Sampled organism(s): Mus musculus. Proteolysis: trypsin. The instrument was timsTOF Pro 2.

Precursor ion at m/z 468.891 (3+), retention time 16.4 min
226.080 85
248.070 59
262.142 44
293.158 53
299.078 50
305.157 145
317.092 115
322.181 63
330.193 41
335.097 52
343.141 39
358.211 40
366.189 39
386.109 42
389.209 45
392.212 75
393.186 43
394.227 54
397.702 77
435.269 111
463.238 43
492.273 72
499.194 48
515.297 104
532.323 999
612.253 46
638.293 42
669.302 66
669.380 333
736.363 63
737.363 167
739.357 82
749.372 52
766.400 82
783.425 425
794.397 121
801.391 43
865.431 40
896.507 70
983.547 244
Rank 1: SSSC[+57.0215]SINHPIFR (99%)
Mods: carbamidomethylation on C4 | Cleavages seen: 7 of 11 | Source protein: Integrin alpha-D (Itgad, Q3V0T4) | Species: Mus musculus | Precursor neutral mass: 1403.651 Da | Stretches of unproven order: S1-C4, F11-R12
Marked peaks: 322.181: y2 +FR | 435.269: y3 +I | 532.323: y4 +P | 669.380: y5 +H | 783.425: y6 +N | 392.212: y6 2+ | 896.507: y7 +I | 983.547: y8 +S | 492.273: y8 2+ | 305.157: y2-NH3 | 515.297: y4-NH3 | 766.400: y6-NH3 | 248.070: int SC[+57.0215] | 358.211: int PIF